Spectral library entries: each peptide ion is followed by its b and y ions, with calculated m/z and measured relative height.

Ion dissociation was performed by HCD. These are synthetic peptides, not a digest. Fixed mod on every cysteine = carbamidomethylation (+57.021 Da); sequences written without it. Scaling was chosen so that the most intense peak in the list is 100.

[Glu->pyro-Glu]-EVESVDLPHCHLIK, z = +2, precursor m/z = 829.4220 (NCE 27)
147.113 [13] <y1>
211.108 [6] <b2>
260.197 [14] <y2>
340.150 [14] <b3>
373.281 [5] <y3>
427.182 [22] <b4>
452.745 [11] <y7²⁺>
509.287 [18] <y8²⁺>
510.340 [5] <y4>
526.251 [15] <b5>
566.800 [11] <y9²⁺>
616.334 [7] <y10²⁺>
641.278 [25] <b6>
643.285 [14] <b11²⁺>
659.850 [12] <y11²⁺>
670.370 [10] <y5>
699.827 [21] <b12²⁺>
724.372 [5] <y12²⁺>
756.369 [16] <b13²⁺>
807.429 [9] <y6>
904.482 [100] <y7>
1017.566 [16] <y8>
1132.593 [33] <y9>
1148.504 [3] <b10>
1285.563 [7] <b11>
1318.694 [3] <y11>
1398.647 [8] <b12>
1511.731 [6] <b13>

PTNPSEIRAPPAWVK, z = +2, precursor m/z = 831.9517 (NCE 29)
147.113 [40] <y1>
246.181 [40] <y2>
313.151 [60] <b3>
616.325 [40] <b12²⁺>
675.880 [40] <y12²⁺>
709.365 [80] <b13²⁺>
732.902 [100] <y13²⁺>
758.899 [80] <b14²⁺>
783.425 [60] <y14²⁺>
966.500 [40] <b9>
1231.643 [40] <b12>
1350.753 [80] <y12>
1417.722 [40] <b13>

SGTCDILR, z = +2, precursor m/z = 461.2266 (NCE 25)
145.061 [16] <b2>
175.119 [22] <y1>
246.108 [16] <b3>
288.203 [21] <y2>
338.676 [22] <y5²⁺>
389.200 [56] <y6²⁺>
401.287 [21] <y3>
406.139 [3] <b4>
417.711 [10] <y7²⁺>
516.314 [65] <y4>
521.166 [4] <b5>
634.250 [3] <b6>
676.345 [100] <y5>
777.392 [31] <y6>
834.414 [12] <y7>

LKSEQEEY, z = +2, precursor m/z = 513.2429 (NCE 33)
182.081 [100] <y1>
242.186 [16] <b2>
293.663 [1] <b5²⁺>
311.124 [3] <y2>
329.218 [4] <b3>
358.185 [3] <b6²⁺>
422.706 [1] <b7²⁺>
458.261 [5] <b4>
586.320 [10] <b5>
715.362 [24] <b6>
844.405 [20] <b7>
912.395 [9] <y7>

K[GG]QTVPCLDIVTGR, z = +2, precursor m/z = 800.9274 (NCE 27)
232.140 [1] <y2>
333.188 [4] <y3>
371.204 [11] <b2>
432.257 [3] <y4>
472.251 [8] <b3>
515.771 [1] <y9²⁺>
545.341 [5] <y5>
571.320 [32] <b4>
660.367 [3] <y6>
773.452 [1] <y7>
933.482 [2] <y8>
1030.535 [100] <y9>
1056.514 [1] <b8>
1129.603 [10] <y10>
1169.598 [1] <b9>
1230.651 [25] <y11>
1268.667 [1] <b10>
1358.710 [2] <y12>

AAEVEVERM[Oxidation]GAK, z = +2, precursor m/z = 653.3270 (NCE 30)
143.081 [49] <b2>
147.113 [27] <y1>
218.150 [6] <y2>
272.124 [100] <b3>
275.171 [9] <y3>
371.193 [25] <b4>
403.713 [3] <y7²⁺>
422.207 [5] <y4>
468.234 [11] <y8²⁺>
500.235 [23] <b5>
517.769 [64] <y9²⁺>
544.756 [4] <b10²⁺>
578.308 [31] <y5>
582.290 [63] <y10²⁺>
599.304 [6] <b6>
617.808 [40] <y11²⁺>
707.350 [35] <y6>
728.346 [5] <b7>
806.419 [46] <y7>
884.447 [9] <b8>
935.461 [89] <y8>
1031.483 [6] <b9>
1034.530 [32] <y9>
1088.504 [5] <b10>
1159.541 [21] <b11>
1163.573 [12] <y10>

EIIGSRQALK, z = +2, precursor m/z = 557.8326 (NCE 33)
147.113 [34] <y1>
243.134 [43] <b2>
260.197 [11] <y2>
331.234 [3] <y3>
351.716 [1] <y6²⁺>
356.218 [2] <b3>
380.227 [9] <y7²⁺>
392.719 [1] <b7²⁺>
436.769 [49] <y8²⁺>
459.293 [3] <y4>
493.311 [13] <y9²⁺>
615.394 [4] <y5>
656.373 [3] <b6>
702.426 [11] <y6>
759.447 [100] <y7>
784.431 [4] <b7>
855.468 [28] <b8>
872.531 [97] <y8>
968.552 [21] <b9>
985.615 [3] <y9>